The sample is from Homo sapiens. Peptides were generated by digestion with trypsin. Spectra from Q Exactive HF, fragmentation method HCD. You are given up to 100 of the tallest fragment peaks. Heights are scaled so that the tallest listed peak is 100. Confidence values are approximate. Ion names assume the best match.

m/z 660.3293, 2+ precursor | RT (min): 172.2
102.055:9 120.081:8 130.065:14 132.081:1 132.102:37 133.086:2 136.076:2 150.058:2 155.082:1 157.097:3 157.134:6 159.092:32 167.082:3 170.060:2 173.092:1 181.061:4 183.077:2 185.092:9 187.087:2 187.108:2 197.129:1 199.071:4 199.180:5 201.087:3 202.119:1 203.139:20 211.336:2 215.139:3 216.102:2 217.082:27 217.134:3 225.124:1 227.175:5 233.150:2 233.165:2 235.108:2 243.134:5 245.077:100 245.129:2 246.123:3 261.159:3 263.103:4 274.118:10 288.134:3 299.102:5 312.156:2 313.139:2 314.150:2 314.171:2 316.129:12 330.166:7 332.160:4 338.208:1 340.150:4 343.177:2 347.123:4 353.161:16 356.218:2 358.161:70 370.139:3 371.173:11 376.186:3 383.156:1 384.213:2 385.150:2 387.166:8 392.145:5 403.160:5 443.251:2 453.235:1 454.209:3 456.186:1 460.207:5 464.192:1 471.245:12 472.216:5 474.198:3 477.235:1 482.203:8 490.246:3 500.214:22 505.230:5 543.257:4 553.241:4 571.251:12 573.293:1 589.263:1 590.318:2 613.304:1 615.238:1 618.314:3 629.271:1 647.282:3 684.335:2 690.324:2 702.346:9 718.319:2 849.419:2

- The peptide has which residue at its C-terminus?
  Leucine or isoleucine, symbol L/I.

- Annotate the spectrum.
  - 245.08: b2
- 358.16: b3
- 132.10: y1
- 159.09: imm W
- 217.08: a2
- 500.21: internal PSWE
- 203.14: y2
- 353.16: internal PSW-H2O
- 471.25: b4
- 316.13: internal WE
- 571.25: internal PSWEA
- 371.17: internal PSW
- 274.12: internal SW
- 185.09: internal PS
- 702.35: y6
- 102.06: imm E
- 120.08: imm F
- 387.17: internal WEA
- 330.17: a3
- 227.18: internal LL
- 403.16: internal SWE
- 243.13: internal EL
- 199.18: internal LL-CO
- 332.16: internal FPS
- 340.15: b3-H2O
- 288.13: internal WE-CO
- 618.31: b5
- 246.12: internal SW-CO
- 474.20: internal SWEA
- 217.13: internal FP-CO
- 261.16: internal LF
- 215.14: internal EL-CO
- 201.09: internal EA
- 157.10: internal PS-CO
- 167.08: internal PS-H2O
- 849.42: y7
- 314.15: internal FPS-H2O
- 245.13: internal FP
- 356.22: internal ELL
- 233.17: internal LF-CO
- 443.25: a4
- 684.34: y6-H2O
- 314.17: y3-H2O
- 590.32: a5
- 385.15: internal SWE-H2O
- 183.08: internal EA-H2O
- 225.12: internal EL-H2O
- 453.24: b4-H2O
- 338.21: internal ELL-H2O
- 173.09: internal EA-CO

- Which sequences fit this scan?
  DELLFPSWEAL - 99%

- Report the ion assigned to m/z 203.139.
  The peak at m/z 203.139 comes from y2, that is, the last 2 residues (AL), charge 1+.